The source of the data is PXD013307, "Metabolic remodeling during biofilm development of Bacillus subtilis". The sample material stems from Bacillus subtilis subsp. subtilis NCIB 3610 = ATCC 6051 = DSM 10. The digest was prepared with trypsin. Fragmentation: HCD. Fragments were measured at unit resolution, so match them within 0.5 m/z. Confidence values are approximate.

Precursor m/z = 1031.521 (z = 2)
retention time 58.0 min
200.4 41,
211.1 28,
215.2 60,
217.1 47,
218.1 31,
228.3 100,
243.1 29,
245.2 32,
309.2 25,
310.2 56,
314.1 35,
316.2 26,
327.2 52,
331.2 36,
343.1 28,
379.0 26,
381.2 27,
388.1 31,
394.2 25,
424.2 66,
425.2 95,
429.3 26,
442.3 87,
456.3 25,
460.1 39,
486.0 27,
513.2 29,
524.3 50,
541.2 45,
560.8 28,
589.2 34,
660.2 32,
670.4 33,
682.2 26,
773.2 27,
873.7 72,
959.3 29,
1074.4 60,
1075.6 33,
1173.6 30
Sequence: QVVDVFSNVDADLAEEIAK
Match confidence: 99%
Formula: C90H144N22O33
Theoretical neutral mass: 2061.0266 Da
Bond coverage: 12 of 18
Source protein: Catalase-2 (katE, P42234)
Residues: 490-508
Organism: Bacillus subtilis
Neutral mass: 2061.027 Da
Residues the ladder does not order: Q1-V2, F6-N8, A11-D12, I17-K19
Assigned peaks: [(211.1, "b2-NH3"), (228.3, "b2"), (309.2, "b3-H2O"), (310.2, "b3-NH3"), (327.2, "b3"), (331.2, "y3"), (424.2, "b4-H2O"), (425.2, "b4-NH3"), (442.3, "b4"), (460.1, "y4"), (513.2, "a5"), (524.3, "b5-NH3"), (541.2, "b5"), (589.2, "y5"), (660.2, "y6"), (670.4, "b6-H2O"), (773.2, "y7"), (959.3, "y9"), (1074.4, "y10"), (1075.6, "y10 isotope"), (1173.6, "y11")]